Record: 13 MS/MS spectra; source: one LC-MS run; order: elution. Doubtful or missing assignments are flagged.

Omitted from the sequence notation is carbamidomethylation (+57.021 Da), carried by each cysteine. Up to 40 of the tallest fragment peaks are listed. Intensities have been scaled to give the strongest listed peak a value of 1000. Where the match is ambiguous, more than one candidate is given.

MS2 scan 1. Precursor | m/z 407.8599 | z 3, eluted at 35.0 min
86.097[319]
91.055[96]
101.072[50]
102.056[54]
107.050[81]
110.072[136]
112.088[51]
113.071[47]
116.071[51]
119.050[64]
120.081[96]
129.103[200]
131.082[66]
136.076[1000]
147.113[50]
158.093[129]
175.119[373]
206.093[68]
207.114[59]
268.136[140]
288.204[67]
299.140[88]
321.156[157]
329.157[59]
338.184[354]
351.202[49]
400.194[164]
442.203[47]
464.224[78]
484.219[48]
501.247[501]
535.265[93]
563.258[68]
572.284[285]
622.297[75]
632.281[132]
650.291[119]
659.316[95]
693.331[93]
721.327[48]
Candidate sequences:
- AGRDYSAYYR, almost certain
Modified residues: none | Molecular formula: C54H76N16O17 | Calculated monoisotopic mass: 1220.5574 Da | Explained intensity: 68% | Source protein: Keratin, type I cytoskeletal 20 (KRT20, P35900) | Protein's organism: Homo sapiens
Peaks accounted for: 175.12 y1, 338.18 y2, 501.25 y3, 572.28 y4, 659.32 y5, 400.19 b4, 563.26 b5, 650.29 b6, 721.33 b7, 158.09 y1-NH3, 321.16 y2-NH3, 484.22 y3-NH3, 632.28 b6-H2O, 101.07 a2, 535.27 a5, 622.30 a6, 693.33 a7, 329.16 internal-GRD, 112.09 imm(R-NH3), 136.08 imm(Y)

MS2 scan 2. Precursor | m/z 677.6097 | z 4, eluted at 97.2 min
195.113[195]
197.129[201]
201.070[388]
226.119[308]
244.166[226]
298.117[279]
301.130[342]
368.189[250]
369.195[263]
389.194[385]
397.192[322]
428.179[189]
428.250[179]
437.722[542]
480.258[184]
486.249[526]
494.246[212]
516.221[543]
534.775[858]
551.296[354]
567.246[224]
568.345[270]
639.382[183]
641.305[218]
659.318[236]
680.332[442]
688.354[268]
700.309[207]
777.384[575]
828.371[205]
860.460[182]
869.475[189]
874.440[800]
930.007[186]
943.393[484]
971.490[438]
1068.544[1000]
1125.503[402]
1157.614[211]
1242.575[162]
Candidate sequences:
- IDKAVAFQNPQTHVIENLHAAAYR via the M+1 peak, more likely than not
Peaks accounted for: 480.26 y4, 551.30 y5, 688.35 y6, 1157.61 y10, 860.46 y15(2+), 428.25 b4

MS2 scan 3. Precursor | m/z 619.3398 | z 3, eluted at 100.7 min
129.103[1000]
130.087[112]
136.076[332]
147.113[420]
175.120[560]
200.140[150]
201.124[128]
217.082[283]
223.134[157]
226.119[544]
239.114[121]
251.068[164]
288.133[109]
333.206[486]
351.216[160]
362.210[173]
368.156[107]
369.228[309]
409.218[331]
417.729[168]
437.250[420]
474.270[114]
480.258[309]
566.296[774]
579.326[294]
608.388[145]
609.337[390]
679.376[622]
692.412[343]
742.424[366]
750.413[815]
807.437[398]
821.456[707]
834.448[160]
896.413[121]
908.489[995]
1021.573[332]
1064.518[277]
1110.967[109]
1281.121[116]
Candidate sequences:
- KIHTEPQLSAALEYVR via the M+1 peak, highly likely
Modified residues: none | Molecular formula: C83H135N23O25 | Calculated monoisotopic mass: 1853.9999 Da | Explained intensity: 56% | Source protein: Glutamine--tRNA ligase (QARS1, P47897) | Protein's organism: Homo sapiens
Peaks accounted for: 175.12 y1, 437.25 y3, 566.30 y4, 679.38 y5, 750.41 y6, 821.46 y7, 908.49 y8, 1021.57 y9, 609.34 b5, 834.45 b7, 417.73 b7(2+), 474.27 b8(2+), 409.22 b7-NH3(2+), 201.12 internal-LS, 226.12 internal-PQ, 239.11 internal-HT, 368.16 internal-HTE, 136.08 imm(Y)

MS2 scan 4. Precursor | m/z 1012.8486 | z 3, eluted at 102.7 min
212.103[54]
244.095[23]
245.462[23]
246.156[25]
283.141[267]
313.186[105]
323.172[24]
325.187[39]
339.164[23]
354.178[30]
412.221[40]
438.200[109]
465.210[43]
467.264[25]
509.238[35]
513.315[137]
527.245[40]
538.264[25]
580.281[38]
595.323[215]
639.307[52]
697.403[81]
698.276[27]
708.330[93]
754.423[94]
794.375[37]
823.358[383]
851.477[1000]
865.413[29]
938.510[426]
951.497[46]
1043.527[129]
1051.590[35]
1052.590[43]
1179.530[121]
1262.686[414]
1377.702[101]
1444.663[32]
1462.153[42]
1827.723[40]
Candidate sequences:
- ALQPGQPGTTPPQDAAQDPNLSPGPSPAVAR via the M+1 peak, more likely than not
Peaks accounted for: 246.16 y2, 513.32 y5, 697.40 y7, 754.42 y8, 851.48 y9, 938.51 y10, 1051.59 y11, 1262.69 y13, 1377.70 y14, 313.19 b3, 467.26 b5, 595.32 b6, 951.50 b10, 212.10 internal-PN, 244.10 internal-QD, 283.14 internal-QPG, 323.17 internal-PPQ, 325.19 internal-PNL, 339.16 internal-SPGP, 412.22 internal-PNLS, 438.20 internal-PPQD, 509.24 internal-PPQDA, 538.26 internal-PGQPGT, 1052.59 y11 M+1

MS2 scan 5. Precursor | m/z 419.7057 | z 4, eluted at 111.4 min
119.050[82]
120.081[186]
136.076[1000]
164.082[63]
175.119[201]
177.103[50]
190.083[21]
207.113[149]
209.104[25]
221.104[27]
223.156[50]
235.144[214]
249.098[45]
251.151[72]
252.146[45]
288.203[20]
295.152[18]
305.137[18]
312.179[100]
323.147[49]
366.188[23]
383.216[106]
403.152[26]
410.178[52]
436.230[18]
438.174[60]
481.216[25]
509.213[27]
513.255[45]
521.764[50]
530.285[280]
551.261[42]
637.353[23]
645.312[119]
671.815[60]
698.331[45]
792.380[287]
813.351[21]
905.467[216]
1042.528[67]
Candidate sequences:
- VYAN(deam)GQHLFDFAHR, highly likely
- VYANGQ(deam)HLFDFAHR, less likely
Modified residues: deamidation on N4 | Molecular formula: C77H106N22O21 | Calculated monoisotopic mass: 1674.7903 Da | Explained intensity: 82% | Source protein: Galectin-4 (LGALS4, P56470) | Protein's organism: Homo sapiens
Peaks accounted for (top candidate): 175.12 y1, 312.18 y2, 383.22 y3, 530.29 y4, 645.31 y5, 792.38 y6, 905.47 y7, 1042.53 y8, 521.76 y8(2+), 671.82 y11(2+), 295.15 y2-NH3, 366.19 y3-NH3, 513.26 y4-NH3, 698.33 y12-H2O(2+), 235.14 a2, 209.10 internal-AH, 223.16 internal-HL-CO, 251.15 internal-HL, 323.15 internal-GQH, 436.23 internal-GQHL, 438.17 internal-N(deam)GQH, 120.08 imm(F), 136.08 imm(Y)

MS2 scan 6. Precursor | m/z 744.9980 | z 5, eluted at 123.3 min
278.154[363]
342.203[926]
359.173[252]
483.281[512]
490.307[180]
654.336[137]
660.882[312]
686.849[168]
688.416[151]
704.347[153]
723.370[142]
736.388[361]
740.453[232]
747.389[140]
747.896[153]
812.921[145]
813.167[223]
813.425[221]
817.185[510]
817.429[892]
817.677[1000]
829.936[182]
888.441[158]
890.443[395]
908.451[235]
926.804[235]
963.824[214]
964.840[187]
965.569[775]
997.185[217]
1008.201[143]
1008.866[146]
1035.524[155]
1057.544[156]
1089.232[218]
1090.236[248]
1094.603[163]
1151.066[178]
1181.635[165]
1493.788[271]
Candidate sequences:
- IVEIPFNSTNKYQLSIHKNPNTSEPQHLLVMK via the M+1 peak, about even
- IVEIPFNSTNKYQLSIHKN(deam)PNTSEPQHLLVMK, less likely
- IVEIPFNSTN(deam)KYQLSIHKNPNTSEPQHLLVMK, less likely
- IVEIPFN(deam)STNKYQLSIHKNPNTSEPQHLLVMK, less likely
Peaks accounted for (top candidate): 278.15 y2, 490.31 y4, 740.45 y6, 965.57 y8, 483.28 y8(2+), 1094.60 y9, 1181.64 y10, 1493.79 y13, 747.39 y13(2+), 1089.23 y28(3+), 342.20 b3, 813.43 b21(3+), 359.17 internal-PFN, 688.42 internal-PQHLLV, 747.90 y13(2+) M+1

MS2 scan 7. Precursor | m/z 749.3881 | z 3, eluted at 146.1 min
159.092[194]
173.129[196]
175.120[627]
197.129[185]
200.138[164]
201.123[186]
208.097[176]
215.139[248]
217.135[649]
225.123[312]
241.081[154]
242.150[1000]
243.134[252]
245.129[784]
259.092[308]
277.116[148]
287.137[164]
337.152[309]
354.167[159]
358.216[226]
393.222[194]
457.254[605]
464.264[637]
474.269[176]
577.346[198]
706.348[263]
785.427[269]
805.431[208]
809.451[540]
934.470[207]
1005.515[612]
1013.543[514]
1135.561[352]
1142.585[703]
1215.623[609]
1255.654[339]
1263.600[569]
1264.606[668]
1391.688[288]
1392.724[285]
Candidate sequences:
- LQEEIQLKEEAENNLAAFR via the M+1 peak, highly likely
Modified residues: none | Molecular formula: C97H157N27O34 | Calculated monoisotopic mass: 2244.1386 Da | Explained intensity: 39% | Source protein: Desmin (DES, P17661) | Protein's organism: Homo sapiens
Peaks accounted for: 175.12 y1, 393.22 y3, 464.26 y4, 577.35 y5, 805.43 y7, 934.47 y8, 1005.52 y9, 1263.60 y11, 1391.69 y12, 242.15 b2, 225.12 b2-NH3, 354.17 b3-NH3, 1264.61 y11 M+1

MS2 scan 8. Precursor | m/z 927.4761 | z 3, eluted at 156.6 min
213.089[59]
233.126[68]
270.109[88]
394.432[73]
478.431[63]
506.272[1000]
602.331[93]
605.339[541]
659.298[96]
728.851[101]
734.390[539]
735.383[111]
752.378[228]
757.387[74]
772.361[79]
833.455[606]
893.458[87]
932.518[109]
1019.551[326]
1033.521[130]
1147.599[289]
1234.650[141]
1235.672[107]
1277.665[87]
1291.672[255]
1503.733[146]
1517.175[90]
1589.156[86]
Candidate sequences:
- KTIQMGSFRIN(deam)PDGSQSVVEVPYAR, more likely than not
- KTIQMGSFR(cit)INPDGSQSVVEVPYAR, less likely
Source protein: Protein canopy homolog 2 (CNPY2, Q9Y2B0) | Protein's organism: Homo sapiens
Peaks accounted for (top candidate): 506.27 y4, 605.34 y5, 734.39 y6, 833.46 y7, 932.52 y8, 1019.55 y9, 1147.60 y10, 1234.65 y11, 1291.67 y12, 1503.73 y14, 752.38 y14(2+), 602.33 b5, 893.46 b8, 1277.67 b11, 213.09 internal-N(deam)P, 270.11 internal-PDG

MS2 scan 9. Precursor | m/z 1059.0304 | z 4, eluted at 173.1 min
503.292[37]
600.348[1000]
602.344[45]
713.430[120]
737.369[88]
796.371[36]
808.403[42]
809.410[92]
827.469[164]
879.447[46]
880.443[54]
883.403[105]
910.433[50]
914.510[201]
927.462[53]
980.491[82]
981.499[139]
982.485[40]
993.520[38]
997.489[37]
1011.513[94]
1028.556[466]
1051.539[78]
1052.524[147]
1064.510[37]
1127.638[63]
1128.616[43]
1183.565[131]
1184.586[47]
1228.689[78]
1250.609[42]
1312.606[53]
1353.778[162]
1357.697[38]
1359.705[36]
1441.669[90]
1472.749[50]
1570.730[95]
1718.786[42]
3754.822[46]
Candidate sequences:
- QVKDNENVVNEYSSELEKHQLYIDETVNSNIPTNLR via the M+1 peak, highly likely
Modified residues: none | Molecular formula: C181H287N51O66 | Calculated monoisotopic mass: 4231.0669 Da | Explained intensity: 57% | Source protein: Fibrinogen beta chain (FGB, P02675) | Protein's organism: Homo sapiens
Peaks accounted for: 503.29 y4, 600.35 y5, 713.43 y6, 827.47 y7, 914.51 y8, 1028.56 y9, 1127.64 y10, 1228.69 y11, 1357.70 y12, 1472.75 y13, 927.46 b8, 1011.51 y9-NH3, 910.43 b8-NH3, 1718.79 b15-NH3

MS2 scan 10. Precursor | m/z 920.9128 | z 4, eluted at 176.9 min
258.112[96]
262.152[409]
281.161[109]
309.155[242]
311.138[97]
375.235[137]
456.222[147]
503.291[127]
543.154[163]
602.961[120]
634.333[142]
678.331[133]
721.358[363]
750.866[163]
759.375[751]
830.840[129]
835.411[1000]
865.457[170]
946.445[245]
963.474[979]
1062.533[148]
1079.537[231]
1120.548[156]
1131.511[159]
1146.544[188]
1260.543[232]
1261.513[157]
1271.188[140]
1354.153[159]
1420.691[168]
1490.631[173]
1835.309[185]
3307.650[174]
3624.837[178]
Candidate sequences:
- GGYYYYHNLETQEGGWDEPPNFVQNSMQLSR via the M+1 peak, more likely than not
- GGYYYYHN(deam)LETQEGGWDEPPNFVQNSMQLSR, less likely
Source protein: Ras GTPase-activating-like protein IQGAP1 (IQGAP1, P46940) | Protein's organism: Homo sapiens
Peaks accounted for (top candidate): 262.15 y2, 375.24 y3, 503.29 y4, 634.33 y5, 721.36 y6, 835.41 y7, 963.47 y8, 1062.53 y9, 1420.69 y12, 759.38 y13(2+), 1131.51 b9, 1260.54 b10, 309.16 y5-NH3(2+), 946.45 y8-NH3, 750.87 y13-NH3(2+), 456.22 internal-PPNF

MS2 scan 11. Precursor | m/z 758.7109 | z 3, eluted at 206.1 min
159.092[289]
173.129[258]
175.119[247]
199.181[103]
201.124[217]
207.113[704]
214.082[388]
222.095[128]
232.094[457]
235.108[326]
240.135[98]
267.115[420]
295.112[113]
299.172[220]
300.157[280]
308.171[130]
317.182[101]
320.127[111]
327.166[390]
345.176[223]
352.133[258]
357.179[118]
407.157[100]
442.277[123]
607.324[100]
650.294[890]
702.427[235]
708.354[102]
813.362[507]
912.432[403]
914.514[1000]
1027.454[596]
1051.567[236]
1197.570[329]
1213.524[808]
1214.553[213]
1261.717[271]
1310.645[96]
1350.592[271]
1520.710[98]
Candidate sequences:
- AYGDFAWSNPLHPDIFPGLR via the M+1 peak, highly likely
Modified residues: none | Molecular formula: C108H149N27O28 | Calculated monoisotopic mass: 2272.1065 Da | Explained intensity: 30% | Source protein: Sphingosine-1-phosphate lyase 1 (SGPL1, O95470) | Protein's organism: Homo sapiens
Peaks accounted for: 175.12 y1, 442.28 y4, 702.43 y6, 914.51 y8, 1051.57 y9, 1261.72 y11, 235.11 b2, 407.16 b4, 207.11 a2, 320.13 internal-GDF, 159.09 imm(W)

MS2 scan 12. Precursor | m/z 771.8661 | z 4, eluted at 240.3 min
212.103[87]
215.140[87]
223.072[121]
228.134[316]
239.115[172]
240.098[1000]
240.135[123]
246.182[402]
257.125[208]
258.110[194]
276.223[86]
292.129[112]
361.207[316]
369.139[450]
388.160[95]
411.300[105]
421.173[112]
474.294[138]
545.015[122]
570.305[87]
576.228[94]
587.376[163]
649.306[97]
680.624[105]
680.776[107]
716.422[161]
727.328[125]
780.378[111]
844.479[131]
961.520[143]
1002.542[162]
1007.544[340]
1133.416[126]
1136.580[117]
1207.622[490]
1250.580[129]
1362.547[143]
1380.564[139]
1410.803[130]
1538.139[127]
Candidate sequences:
- EQEMTEMRDVMQQQLAEYQELLDVK, highly likely
Modified residues: none | Molecular formula: C129H210N34O47S3 | Calculated monoisotopic mass: 3083.4250 Da | Explained intensity: 63% | Source protein: Lamin-B2 (LMNB2, Q03252) | Protein's organism: Homo sapiens
Peaks accounted for: 246.18 y2, 361.21 y3, 474.29 y4, 587.38 y5, 716.42 y6, 844.48 y7, 1007.54 y8, 1136.58 y9, 1207.62 y10, 258.11 b2, 1380.56 b11, 240.10 b2-H2O, 369.14 b3-H2O, 1133.42 b9-NH3, 1362.55 b11-H2O, 257.13 internal-QQ, 292.13 internal-YQ, 421.17 internal-EYQ

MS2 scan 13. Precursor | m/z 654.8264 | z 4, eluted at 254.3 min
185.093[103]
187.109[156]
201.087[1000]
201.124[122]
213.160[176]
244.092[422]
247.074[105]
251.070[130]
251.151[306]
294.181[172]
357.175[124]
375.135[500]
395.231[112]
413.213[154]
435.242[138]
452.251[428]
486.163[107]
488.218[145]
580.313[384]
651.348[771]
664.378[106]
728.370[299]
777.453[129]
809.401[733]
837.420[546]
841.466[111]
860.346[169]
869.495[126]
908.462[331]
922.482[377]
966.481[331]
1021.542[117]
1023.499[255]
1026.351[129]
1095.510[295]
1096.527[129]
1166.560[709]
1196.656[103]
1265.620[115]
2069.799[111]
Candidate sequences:
- AEMDQILHGLDKVAEEWAQGTFK, almost certain
Modified residues: none | Molecular formula: C116H178N30O37S | Calculated monoisotopic mass: 2615.2690 Da | Explained intensity: 64% | Source protein: Argininosuccinate lyase (ASL, P04424) | Protein's organism: Homo sapiens
Peaks accounted for: 294.18 y2, 395.23 y3, 452.25 y4, 580.31 y5, 651.35 y6, 837.42 y7, 966.48 y8, 1095.51 y9, 1166.56 y10, 1265.62 y11, 908.46 y16(2+), 1021.54 y18(2+), 201.09 b2, 244.09 internal-DQ, 247.07 internal-MD, 251.15 internal-LH, 357.18 internal-DQI, 375.14 internal-MDQ, 488.22 internal-MDQI

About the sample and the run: Species of origin: Homo sapiens. Digestion protease: trypsin. Which fragmentation method? HCD.